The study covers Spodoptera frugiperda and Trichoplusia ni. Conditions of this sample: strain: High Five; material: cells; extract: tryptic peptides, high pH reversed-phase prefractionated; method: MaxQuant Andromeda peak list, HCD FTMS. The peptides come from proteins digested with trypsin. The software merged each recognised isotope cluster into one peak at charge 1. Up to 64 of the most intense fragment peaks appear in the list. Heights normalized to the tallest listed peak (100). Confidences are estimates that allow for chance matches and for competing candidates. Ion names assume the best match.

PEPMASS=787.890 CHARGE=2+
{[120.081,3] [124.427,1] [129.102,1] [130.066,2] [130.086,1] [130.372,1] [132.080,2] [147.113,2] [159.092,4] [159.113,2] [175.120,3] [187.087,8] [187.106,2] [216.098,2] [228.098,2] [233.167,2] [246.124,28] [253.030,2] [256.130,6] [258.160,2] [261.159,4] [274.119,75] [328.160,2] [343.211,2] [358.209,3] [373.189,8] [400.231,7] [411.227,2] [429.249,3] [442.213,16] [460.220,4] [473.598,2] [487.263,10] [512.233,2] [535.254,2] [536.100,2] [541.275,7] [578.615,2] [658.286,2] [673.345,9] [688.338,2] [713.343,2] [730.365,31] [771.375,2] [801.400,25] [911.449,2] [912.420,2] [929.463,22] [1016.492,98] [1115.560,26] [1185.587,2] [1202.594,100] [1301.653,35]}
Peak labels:
y1 175.120
y3 343.211
y4 400.231
y5 487.263
y6 673.345
y7 730.365
y8 801.400
y9 929.463
y10 1016.492
y11 1115.560
y12 1202.594
y13 1301.653
b2 274.119
b3 373.189
b4 460.220
y7-NH3 713.343
y9-H2O 911.449
b4-H2O 442.213
b5-H2O 541.275
a2 246.124
internal VS-CO 159.113
internal VS 187.106
internal SQ 216.098
immonium W 159.092
Interpretation: SWVSVSQAGWSGPAR
Assignment confidence: 99%
Other possibilities: none in contention
Mods: none | Elemental formula: C70H103N21O21 | Intensity explained: 88% | From protein: Methionine--tRNA ligase, cytoplasmic (LOC113507470, A0A7E5X122) | Protein's organism: Trichoplusia ni | Observed mass: 1573.765 Da